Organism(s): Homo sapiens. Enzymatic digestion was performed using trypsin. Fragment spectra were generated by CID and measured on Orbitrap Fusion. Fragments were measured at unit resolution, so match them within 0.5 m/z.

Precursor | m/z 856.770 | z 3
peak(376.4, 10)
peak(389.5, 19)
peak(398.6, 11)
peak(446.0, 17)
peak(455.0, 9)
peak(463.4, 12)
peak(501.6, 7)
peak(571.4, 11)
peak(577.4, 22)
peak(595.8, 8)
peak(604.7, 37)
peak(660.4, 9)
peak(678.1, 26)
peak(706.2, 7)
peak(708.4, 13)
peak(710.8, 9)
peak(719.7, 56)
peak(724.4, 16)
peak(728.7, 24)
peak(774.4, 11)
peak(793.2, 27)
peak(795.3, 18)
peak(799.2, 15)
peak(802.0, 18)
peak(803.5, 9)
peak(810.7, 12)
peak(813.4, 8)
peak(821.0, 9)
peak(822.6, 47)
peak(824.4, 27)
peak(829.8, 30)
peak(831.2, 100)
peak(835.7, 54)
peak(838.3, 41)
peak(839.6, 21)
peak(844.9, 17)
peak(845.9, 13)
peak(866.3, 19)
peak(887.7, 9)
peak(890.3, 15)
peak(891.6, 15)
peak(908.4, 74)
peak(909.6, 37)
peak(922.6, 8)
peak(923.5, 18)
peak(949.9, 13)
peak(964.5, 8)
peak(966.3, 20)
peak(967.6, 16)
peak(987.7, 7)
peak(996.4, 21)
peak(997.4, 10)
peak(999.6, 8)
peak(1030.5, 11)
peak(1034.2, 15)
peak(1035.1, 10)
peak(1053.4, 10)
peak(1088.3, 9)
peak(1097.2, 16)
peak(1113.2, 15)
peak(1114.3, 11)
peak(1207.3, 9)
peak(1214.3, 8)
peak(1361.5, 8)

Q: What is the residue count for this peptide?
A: 18 residues in total.

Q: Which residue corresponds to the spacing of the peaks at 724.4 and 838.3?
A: gap=113.9; residue=asparagine (N); residue mass=114.0

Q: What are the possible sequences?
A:
1. [TMT6plex]-NLNHSLPSDFTFQNM[Oxidation]NSK[TMT6plex] (confidence 99%)

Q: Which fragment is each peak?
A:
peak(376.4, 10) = y_1
peak(389.5, 19) = none
peak(398.6, 11) = none
peak(446.0, 17) = none
peak(455.0, 9) = b_6++
peak(463.4, 12) = y_2
peak(501.6, 7) = none
peak(571.4, 11) = none
peak(577.4, 22) = y_3
peak(595.8, 8) = none
peak(604.7, 37) = b_9++
peak(660.4, 9) = none
peak(678.1, 26) = b_10++
peak(706.2, 7) = y_4-H2O
peak(708.4, 13) = b_4
peak(710.8, 9) = none
peak(719.7, 56) = b_11-H2O++ or b_11-NH3++
peak(724.4, 16) = y_4
peak(728.7, 24) = b_11++
peak(774.4, 11) = none
peak(793.2, 27) = none
peak(795.3, 18) = b_5
peak(799.2, 15) = none
peak(802.0, 18) = b_12++
peak(803.5, 9) = none
peak(810.7, 12) = none
peak(813.4, 8) = none
peak(821.0, 9) = none
peak(822.6, 47) = none
peak(824.4, 27) = none
peak(829.8, 30) = none
peak(831.2, 100) = y_12++
peak(835.7, 54) = none
peak(838.3, 41) = y_5
peak(839.6, 21) = none
peak(844.9, 17) = none
peak(845.9, 13) = none
peak(866.3, 19) = b_13++
peak(887.7, 9) = y_13++
peak(890.3, 15) = b_6-H2O
peak(891.6, 15) = none
peak(908.4, 74) = b_6
peak(909.6, 37) = none
peak(922.6, 8) = none
peak(923.5, 18) = none
peak(949.9, 13) = none
peak(964.5, 8) = none
peak(966.3, 20) = y_6
peak(967.6, 16) = none
peak(987.7, 7) = none
peak(996.4, 21) = b_15++
peak(997.4, 10) = none
peak(999.6, 8) = y_15++
peak(1030.5, 11) = none
peak(1034.2, 15) = none
peak(1035.1, 10) = none
peak(1053.4, 10) = b_16++
peak(1088.3, 9) = none
peak(1097.2, 16) = b_17++
peak(1113.2, 15) = y_17++ or y_7
peak(1114.3, 11) = none
peak(1207.3, 9) = none
peak(1214.3, 8) = none
peak(1361.5, 8) = y_9

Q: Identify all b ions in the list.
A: b4, b5, b6, b9, b10, b11, b12, b13, b15, b16 and b17.

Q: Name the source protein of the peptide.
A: Serine/threonine-protein kinase 38 (STK38, Q15208), residues 248 to 265.